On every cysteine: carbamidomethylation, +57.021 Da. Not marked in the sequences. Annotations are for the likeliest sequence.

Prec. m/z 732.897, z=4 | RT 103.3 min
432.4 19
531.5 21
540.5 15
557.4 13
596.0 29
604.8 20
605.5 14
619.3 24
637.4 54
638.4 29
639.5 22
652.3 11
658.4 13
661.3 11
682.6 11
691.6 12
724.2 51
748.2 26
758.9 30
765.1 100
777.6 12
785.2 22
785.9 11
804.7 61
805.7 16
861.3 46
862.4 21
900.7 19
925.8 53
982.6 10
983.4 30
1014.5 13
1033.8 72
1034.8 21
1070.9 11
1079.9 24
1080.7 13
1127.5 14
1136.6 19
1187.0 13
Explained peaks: 432.4 -> b7²⁺, 540.5 -> b9²⁺, 557.4 -> y5, 604.8 -> b10²⁺, 619.3 -> b5-H2O, 637.4 -> b5, 638.4 -> b5 isotope, 658.4 -> y6, 661.3 -> b11²⁺, 682.6 -> b17³⁺ or y12-H2O²⁺, 691.6 -> y12²⁺, 748.2 -> y13²⁺, 765.1 -> y20³⁺, 804.7 -> y14²⁺, 861.3 -> y15²⁺, 925.8 -> y16²⁺, 983.4 -> y17²⁺, 1033.8 -> y18²⁺, 1079.9 -> b18²⁺, 1136.6 -> b19²⁺, 1187.0 -> b20²⁺
Possible identities:
  ETIRHPETDEIIIRPDELITPEIAK (prob. 0.99)
Elemental formula: C129H214N34O43
Theoretical neutral mass: 2927.5604 Da
Share of listed intensity explained: 65%
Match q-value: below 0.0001
Measured neutral mass: 2927.559 Da
Order not shown by the fragments: E1-H5, P6-E7, R14-L18, P21-K25

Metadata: The sample was obtained from Staphylococcus aureus subsp. aureus str. Newman. Sample conditions: strain: Newman; material: cells; medium: chemically defined medium without methionine; treatment: methionine addition after methionine deprivation; dose: 10 mM methionine; time: 60 min after methionine addition; method: Orbitrap Elite, label-free. The digest was prepared with trypsin. Fragmentation: CID. Fragment masses are of low resolution, good to about 0.5 m/z.